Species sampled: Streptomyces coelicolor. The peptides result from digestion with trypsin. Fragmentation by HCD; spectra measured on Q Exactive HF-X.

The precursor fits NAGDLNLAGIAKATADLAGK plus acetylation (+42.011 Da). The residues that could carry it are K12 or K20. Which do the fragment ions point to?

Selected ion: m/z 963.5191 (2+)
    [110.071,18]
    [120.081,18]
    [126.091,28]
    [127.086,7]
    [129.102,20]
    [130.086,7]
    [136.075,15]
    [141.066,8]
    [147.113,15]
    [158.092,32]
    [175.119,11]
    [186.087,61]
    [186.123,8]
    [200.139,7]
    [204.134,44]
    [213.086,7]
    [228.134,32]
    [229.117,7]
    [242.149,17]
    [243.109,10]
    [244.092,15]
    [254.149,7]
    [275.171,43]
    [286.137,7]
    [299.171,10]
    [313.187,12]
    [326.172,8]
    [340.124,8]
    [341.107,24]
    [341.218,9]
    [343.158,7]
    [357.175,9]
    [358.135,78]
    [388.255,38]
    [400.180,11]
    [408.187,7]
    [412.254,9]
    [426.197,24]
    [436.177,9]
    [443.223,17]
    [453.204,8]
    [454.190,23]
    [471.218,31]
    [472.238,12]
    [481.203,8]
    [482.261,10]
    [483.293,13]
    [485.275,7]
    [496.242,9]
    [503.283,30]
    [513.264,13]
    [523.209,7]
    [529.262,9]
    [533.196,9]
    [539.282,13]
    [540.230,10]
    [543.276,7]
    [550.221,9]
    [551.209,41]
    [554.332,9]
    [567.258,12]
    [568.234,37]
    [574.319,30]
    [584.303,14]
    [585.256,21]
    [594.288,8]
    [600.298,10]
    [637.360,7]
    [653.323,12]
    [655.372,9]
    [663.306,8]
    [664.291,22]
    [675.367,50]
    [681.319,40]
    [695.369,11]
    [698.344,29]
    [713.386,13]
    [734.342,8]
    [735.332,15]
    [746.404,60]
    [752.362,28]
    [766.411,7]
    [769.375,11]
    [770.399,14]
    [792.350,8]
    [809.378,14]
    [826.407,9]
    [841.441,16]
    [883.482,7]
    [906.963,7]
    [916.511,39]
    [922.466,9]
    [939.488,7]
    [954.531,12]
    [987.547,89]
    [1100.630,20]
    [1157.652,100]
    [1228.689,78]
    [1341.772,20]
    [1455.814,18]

y(2) at 204.134, y(7) at 675.367 and y(8) at 746.404 can be matched with the modification on K12, but not with it on K20. It sits on K12: NAGDLNLAGIAK(+42.01)ATADLAGK.

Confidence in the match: 99%
Peak assignments: 1157.652 is y(12) | 987.547 is y(10) | 358.135 is b(4) | 1228.689 is y(13) | 186.087 is b(2) | 746.404 is y(8) | 675.367 is y(7) | 204.134 is y(2) | 275.171 is y(3) | 681.319 is b(7)-NH3 | 916.511 is y(9) | 388.255 is y(4) | 568.234 is b(6)-NH3 | 228.134 is int(LN) | 158.092 is a(2) | 471.218 is b(5) | 503.283 is y(5) | 574.319 is y(6) | 698.344 is b(7) | 752.362 is b(8)-NH3 | 126.091 is Imm-K(ac)-NH3 | 341.107 is b(4)-NH3 | 454.190 is b(5)-NH3 | 585.256 is b(6) | 1341.772 is y(14) | 129.102 is y(1)-H2O | 1100.630 is y(11) | 1455.814 is y(15) | 443.223 is a(5) | 242.149 is int(AK(+42.01)) | 244.092 is int(AGD) | 147.113 is y(1) | 809.378 is b(9)-NH3 | 313.187 is int(AK(+42.01)A) | 400.180 is int(GDLN) | 299.171 is int(NLA) | 243.109 is b(3) | 412.254 is int(LNLA) | 341.218 is int(LNL) | 357.175 is int(AGDL) | 922.466 is b(10)-NH3 | 826.407 is b(9) | 186.123 is y(2)-H2O | 453.204 is b(5)-H2O | 340.124 is b(4)-H2O | 485.275 is y(5)-H2O | 286.137 is int(GDL) | 229.117 is int(DL) | 343.158 is int(DLN) | 939.488 is b(10) | 130.086 is y(1)-NH3 | 200.139 is int(LN-CO)